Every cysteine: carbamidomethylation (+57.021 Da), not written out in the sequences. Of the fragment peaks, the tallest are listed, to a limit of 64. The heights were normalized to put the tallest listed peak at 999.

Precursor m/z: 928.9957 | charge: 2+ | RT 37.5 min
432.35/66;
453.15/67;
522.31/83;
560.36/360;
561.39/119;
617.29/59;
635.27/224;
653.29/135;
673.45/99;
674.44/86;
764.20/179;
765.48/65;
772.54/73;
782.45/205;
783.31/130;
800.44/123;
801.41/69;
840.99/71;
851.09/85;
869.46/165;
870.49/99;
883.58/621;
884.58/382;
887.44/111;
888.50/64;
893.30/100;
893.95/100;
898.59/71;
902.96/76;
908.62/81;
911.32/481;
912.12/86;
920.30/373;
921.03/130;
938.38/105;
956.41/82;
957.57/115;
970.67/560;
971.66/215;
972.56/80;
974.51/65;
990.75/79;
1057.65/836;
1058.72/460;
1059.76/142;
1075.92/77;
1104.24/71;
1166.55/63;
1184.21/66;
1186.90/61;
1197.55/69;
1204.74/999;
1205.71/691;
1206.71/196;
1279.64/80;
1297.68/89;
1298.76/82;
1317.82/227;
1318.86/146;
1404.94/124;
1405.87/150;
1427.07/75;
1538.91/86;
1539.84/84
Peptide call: MYGTSLFSSPIIGALATK
P(correct): 0.99
Mods: none; Molecular formula: C85H137N19O25S; Matched intensity: 71%; Bond coverage: 10 of 17; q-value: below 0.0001; Residues the ladder does not order: M1-T4, P10-I11, G13-A14, A16-K18
Peak annotations: y4 (432.35) | y6 (560.36) | y7 (673.45) | y9 (883.58) | y10 (970.67) | y11 (1057.65) | y12 (1204.74) | y13 (1317.82) | y14 (1404.94) | b4 (453.15) | b6 (653.29) | b7 (800.44) | b8 (887.44) | b9 (974.51) | b12 (1297.68) | b15 (1538.91) | b5-18 (522.31) | b6-18 (635.27) | b8-18 (869.46) | b9-18 (956.41) | b11-18 (1166.55) | b12-18 (1279.64) | a7 (772.54) | prec-18^2 (920.30) | y6 M+1 (561.39) | b7 M+1 (801.41) | b8-18 M+1 (870.49) | y9 M+1 (884.58) | b8 M+1 (888.50) | y10 M+1 (971.66) | y11 M+1 (1058.72) | y12 M+1 (1205.71) | b12 M+1 (1298.76) | y13 M+1 (1318.86) | b15 M+1 (1539.84)

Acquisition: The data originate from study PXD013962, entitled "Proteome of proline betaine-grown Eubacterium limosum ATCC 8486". The sample was obtained from Eubacterium limosum. Experimental condition: strain: ATCC 8486; material: cells; medium: defined medium with 50 mM proline betaine; treatment: growth substrate proline betaine. Digest: trypsin. Instrument for these spectra: Orbitrap Fusion. Fragment tolerance: 0.5 m/z.